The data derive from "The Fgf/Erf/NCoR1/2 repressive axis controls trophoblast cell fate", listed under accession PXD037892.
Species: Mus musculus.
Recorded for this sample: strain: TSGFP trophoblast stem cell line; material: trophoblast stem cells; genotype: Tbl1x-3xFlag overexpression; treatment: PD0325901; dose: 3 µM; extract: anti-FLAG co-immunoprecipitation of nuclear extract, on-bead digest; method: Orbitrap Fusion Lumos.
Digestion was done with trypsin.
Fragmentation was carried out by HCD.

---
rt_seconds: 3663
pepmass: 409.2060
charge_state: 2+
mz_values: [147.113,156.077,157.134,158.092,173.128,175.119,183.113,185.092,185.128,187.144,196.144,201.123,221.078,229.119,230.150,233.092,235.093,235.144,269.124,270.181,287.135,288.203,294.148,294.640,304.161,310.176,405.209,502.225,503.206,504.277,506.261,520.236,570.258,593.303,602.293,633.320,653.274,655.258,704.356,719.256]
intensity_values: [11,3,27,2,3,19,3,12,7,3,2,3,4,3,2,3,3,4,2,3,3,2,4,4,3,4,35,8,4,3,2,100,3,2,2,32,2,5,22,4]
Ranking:
#1 (+42.01)-AAIDTER 0.99
Calculated monoisotopic mass: 816.3977 Da
Cleavages seen: 6 of 6
Observed mass: 816.397 Da
Stretches of unproven order: none
Peak annotations:
157.134 → internal AI-28
158.092 → y1-17
175.119 → y1
185.092 → b2
185.128 → internal AI
201.123 → internal ID-28
229.119 → internal ID
270.181 → a3
287.135 → y2-17
304.161 → y2
405.209 → y3
502.225 → y4-18
503.206 → y4-17
520.236 → y4
633.320 → y5
704.356 → y6